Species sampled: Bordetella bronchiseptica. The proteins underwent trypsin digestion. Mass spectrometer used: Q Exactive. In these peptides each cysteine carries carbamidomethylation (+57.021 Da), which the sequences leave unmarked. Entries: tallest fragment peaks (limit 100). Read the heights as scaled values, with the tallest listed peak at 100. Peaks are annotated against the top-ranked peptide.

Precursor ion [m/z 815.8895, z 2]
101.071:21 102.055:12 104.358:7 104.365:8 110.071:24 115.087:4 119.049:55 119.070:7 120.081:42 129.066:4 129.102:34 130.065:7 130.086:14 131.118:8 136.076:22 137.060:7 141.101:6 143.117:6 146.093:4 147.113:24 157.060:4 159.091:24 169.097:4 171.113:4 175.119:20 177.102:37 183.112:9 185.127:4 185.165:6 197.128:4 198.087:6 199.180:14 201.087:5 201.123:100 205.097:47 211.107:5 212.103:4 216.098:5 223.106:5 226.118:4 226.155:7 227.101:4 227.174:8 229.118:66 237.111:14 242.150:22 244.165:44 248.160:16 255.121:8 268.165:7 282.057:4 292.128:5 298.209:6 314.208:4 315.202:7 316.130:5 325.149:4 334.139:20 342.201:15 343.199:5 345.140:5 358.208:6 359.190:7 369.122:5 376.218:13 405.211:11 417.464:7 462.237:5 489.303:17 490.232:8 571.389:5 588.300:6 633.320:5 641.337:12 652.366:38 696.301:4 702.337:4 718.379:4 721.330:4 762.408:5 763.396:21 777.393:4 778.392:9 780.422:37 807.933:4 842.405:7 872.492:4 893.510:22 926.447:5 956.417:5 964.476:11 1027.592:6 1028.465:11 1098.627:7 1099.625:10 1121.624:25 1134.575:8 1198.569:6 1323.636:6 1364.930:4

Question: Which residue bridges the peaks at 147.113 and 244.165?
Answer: Spacing 97.052 -> proline (P), residue mass 97.053.

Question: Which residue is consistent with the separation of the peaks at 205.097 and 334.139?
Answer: Observed difference: 129.042. Matching residue: glutamate (E). Residue mass: 129.043.

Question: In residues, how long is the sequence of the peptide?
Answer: Residues: 14.

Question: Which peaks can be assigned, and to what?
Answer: 147.113 = y1, 244.165 = y2, 315.202 = y3, 842.405 = y7, 1028.465 = y8, 1198.569 = y10, 205.097 = b2, 334.139 = b3, 490.232 = b5, 926.447 = b8, 129.102 = y1-H2O, 130.086 = y1-NH3, 226.155 = y2-H2O, 641.337 = y6-CH4SO, 778.392 = y7-CH4SO, 964.476 = y8-CH4SO, 1134.575 = y10-CH4SO, 316.130 = b3-H2O, 177.102 = a2, 102.055 = immonium E, 110.071 = immonium H, 120.081 = immonium F, 159.091 = immonium W

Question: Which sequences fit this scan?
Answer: GFEVGIWHGM[Oxidation]WAPK
How sure: 90%

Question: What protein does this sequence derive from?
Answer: Tripartite tricarboxylate transporter family receptor (L490_3794, A0ABR4RB56), residues 245 to 258.

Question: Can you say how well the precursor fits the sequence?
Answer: -7.2 ppm, based on a calculated m/z of 815.8954.